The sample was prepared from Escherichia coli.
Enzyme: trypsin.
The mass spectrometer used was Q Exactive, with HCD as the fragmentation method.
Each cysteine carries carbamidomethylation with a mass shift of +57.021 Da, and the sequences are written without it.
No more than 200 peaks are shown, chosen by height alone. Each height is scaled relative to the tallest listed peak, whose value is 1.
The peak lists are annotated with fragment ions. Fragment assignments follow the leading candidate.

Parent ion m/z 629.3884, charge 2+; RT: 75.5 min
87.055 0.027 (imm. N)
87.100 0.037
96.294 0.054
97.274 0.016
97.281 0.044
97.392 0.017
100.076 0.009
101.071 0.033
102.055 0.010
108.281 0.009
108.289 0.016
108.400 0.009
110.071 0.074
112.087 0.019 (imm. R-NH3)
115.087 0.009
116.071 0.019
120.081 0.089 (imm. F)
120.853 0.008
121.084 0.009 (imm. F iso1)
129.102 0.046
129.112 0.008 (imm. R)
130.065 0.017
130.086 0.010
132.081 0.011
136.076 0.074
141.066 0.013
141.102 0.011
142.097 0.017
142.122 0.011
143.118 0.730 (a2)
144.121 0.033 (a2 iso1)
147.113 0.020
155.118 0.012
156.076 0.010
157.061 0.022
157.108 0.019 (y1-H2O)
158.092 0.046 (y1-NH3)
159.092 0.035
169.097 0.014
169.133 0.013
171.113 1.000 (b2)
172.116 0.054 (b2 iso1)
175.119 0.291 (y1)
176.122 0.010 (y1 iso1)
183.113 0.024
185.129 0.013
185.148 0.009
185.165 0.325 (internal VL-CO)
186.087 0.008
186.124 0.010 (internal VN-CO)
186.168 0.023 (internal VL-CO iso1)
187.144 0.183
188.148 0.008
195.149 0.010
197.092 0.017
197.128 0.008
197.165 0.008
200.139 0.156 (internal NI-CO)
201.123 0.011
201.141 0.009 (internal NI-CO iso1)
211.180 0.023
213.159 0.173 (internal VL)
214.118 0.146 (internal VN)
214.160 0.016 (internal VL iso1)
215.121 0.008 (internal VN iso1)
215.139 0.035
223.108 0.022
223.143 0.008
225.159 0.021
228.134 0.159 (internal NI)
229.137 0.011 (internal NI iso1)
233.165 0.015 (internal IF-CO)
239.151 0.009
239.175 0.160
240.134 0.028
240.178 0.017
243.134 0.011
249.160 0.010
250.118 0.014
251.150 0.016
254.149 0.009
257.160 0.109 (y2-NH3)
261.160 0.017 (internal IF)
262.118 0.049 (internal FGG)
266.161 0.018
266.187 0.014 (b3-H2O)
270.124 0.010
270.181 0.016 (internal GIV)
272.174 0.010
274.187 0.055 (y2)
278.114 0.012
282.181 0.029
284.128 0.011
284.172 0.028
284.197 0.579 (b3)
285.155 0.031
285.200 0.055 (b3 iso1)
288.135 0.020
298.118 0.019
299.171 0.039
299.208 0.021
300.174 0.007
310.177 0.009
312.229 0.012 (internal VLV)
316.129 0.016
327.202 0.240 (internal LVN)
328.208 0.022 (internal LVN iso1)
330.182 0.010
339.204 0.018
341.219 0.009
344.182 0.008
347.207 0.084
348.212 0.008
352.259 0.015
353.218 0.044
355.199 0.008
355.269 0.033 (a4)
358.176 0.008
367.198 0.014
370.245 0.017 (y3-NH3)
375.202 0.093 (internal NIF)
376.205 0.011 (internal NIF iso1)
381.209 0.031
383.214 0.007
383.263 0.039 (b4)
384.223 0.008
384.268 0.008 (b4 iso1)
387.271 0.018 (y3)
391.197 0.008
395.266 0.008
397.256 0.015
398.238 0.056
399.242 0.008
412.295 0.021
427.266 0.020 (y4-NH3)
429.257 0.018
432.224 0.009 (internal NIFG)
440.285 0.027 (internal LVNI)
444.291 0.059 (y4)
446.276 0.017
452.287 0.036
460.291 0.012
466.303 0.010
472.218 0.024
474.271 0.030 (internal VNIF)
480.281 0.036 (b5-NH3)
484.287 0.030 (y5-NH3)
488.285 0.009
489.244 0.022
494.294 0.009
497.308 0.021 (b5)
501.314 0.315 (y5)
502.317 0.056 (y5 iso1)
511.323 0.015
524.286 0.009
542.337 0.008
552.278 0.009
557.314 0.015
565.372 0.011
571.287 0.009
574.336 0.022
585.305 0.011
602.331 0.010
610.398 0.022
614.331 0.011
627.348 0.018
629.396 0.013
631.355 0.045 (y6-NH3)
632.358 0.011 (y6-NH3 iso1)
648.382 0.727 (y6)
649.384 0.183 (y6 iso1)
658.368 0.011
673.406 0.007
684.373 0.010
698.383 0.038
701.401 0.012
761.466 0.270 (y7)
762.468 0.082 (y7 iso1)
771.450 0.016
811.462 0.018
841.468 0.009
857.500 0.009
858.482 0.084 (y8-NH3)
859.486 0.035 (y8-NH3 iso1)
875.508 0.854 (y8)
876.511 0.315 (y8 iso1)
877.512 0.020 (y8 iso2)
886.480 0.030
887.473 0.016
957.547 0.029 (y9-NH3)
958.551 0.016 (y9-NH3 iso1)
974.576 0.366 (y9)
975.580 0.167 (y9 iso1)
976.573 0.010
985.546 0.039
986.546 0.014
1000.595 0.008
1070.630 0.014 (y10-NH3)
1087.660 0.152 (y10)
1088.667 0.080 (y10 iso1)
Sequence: AVLVNIFGGIVR 99%
Modifications: none
Calculated monoisotopic mass: 1256.7605 Da
Error: +1.4 ppm
Matched intensity: 77%
Bonds covered: 10 of 11
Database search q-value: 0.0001
Precursor neutral mass: 1256.762 Da